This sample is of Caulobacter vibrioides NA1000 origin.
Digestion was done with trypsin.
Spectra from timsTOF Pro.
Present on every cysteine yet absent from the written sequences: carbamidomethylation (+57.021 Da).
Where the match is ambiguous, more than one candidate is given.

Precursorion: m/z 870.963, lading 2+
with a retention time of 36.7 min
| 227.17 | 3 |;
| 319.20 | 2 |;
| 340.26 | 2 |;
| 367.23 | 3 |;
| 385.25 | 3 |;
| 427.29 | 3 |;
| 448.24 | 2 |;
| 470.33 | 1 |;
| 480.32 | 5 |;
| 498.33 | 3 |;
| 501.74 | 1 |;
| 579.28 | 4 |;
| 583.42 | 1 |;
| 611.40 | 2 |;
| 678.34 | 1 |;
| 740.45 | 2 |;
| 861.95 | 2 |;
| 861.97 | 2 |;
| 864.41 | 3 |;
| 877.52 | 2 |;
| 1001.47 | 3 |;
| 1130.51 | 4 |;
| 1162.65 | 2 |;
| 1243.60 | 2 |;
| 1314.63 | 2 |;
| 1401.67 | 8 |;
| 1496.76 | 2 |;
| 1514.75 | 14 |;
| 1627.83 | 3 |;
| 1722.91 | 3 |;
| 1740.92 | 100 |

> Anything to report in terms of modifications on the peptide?
Modifications to report: none.

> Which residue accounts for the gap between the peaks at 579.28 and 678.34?
Taking the difference yields 99.06, in agreement with valine (V), residue mass 99.07.

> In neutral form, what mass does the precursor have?
Evaluating 2 × (m/z − 1.00728) gives 1739.911 Da.

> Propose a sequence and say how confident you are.
IIISAIEHDAVMETAK [99%]

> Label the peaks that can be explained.
y3: 319.20
y4: 448.24
y5: 579.28
y6: 678.34
y8: 864.41
y9: 1001.47
y10: 1130.51
y11: 1243.60
y12: 1314.63
y13: 1401.67
y14: 1514.75
y15: 1627.83
b2: 227.17
b3: 340.26
b4: 427.29
b5: 498.33
b7: 740.45
b8: 877.52
b11: 1162.65
b5-H2O: 480.32
precursor-H2O²⁺: 861.95
precursor: 1740.92
int. IISA: 385.25

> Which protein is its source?
Cysteine desulfurase (CCNA_01941, A0A0H3CAQ6), residues 93 to 108.